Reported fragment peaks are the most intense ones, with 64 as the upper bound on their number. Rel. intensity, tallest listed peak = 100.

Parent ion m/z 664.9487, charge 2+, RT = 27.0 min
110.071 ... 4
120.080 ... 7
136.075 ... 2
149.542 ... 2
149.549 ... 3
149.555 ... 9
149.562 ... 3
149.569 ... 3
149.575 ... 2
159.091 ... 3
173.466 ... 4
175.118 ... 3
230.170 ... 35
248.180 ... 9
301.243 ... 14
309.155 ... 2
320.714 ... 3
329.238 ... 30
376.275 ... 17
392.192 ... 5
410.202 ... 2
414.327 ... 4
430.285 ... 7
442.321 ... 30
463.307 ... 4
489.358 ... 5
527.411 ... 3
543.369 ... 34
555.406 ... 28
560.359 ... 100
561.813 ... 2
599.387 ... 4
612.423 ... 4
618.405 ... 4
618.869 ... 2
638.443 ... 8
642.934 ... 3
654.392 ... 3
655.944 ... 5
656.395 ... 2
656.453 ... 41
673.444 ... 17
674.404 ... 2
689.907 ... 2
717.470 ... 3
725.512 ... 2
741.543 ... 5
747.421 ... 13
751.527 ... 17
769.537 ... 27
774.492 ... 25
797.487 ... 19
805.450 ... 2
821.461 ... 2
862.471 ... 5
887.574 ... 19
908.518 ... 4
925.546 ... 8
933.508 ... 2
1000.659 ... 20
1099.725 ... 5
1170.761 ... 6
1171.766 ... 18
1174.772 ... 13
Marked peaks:
376.275  y1
463.307  y2
560.359  y3
673.444  y4
774.492  y5
887.574  y6
1000.659  y7
329.238  b1
442.321  b2
555.406  b3
656.453  b4
769.537  b5
638.443  b4-H2O
751.527  b5-H2O
301.243  a1
414.327  a2
527.411  a3
741.543  a5
655.944  precursor-H2O++
230.170  tag ion
What it could be:
1. [TMT6plex]-VLLTIPSK[TMT6plex], probability 0.99
Modified residues: a TMT 6/10/11-plex tag on the N-terminus and a TMT 6/10/11-plex tag on K8; Mass error: -1.2 ppm; Bonds covered: 7 of 7; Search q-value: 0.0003; Organism: Chaetomium thermophilum; Residues the ladder does not order: none

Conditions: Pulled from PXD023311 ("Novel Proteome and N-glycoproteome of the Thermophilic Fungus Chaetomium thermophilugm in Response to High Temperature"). The origin of the sample is Thermochaetoides thermophila. Sample conditions: strain: CGMCC 3.17990; material: mycelium; medium: CCM medium; time: 3 days growth; temperature: 30, 50 and 55 °C mixed in one TMT set; fraction: 17. Enzymatic digestion was performed using trypsin. Which instrument and fragmentation? Q Exactive Plus and HCD.